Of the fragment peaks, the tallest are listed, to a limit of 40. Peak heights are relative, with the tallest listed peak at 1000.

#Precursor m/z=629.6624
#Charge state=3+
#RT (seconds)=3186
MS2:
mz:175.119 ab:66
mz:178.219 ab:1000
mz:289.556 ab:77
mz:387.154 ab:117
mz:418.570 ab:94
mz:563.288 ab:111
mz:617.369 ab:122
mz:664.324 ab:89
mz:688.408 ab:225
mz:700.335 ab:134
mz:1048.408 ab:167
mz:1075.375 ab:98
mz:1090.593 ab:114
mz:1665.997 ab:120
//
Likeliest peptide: HPPAPAEPSSDLASK(+114.04)LR
Certainty: 90%
Runners-up: n/a
Modifications: a diglycine remnant of ubiquitin on K15 | Formula: C81H131N25O27 | Calculated monoisotopic mass: 1885.9646 Da | Precursor mass error: +0.4 ppm | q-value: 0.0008 | Protein match: Ribosome-binding protein 1 (RRBP1, Q9P2E9) | Residues: 1099-1115 | Measured neutral mass: 1885.965 Da | Stretches of unproven order: H1-E7, S9-L12, S14-L16
Labelled peaks:
175.119: y1
617.369: y4
688.408: y5
1090.593: y9
700.335: b7

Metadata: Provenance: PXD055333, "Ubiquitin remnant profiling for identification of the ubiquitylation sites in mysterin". The material is from Homo sapiens. Conditions of this sample: strain: HEK293T; material: cells; genotype: mysterin wild type overexpression; extract: K-ε-GG ubiquitin remnant peptide enrichment. The proteins had been digested by trypsin. Recorded with HCD fragmentation (instrument: Orbitrap Fusion Lumos).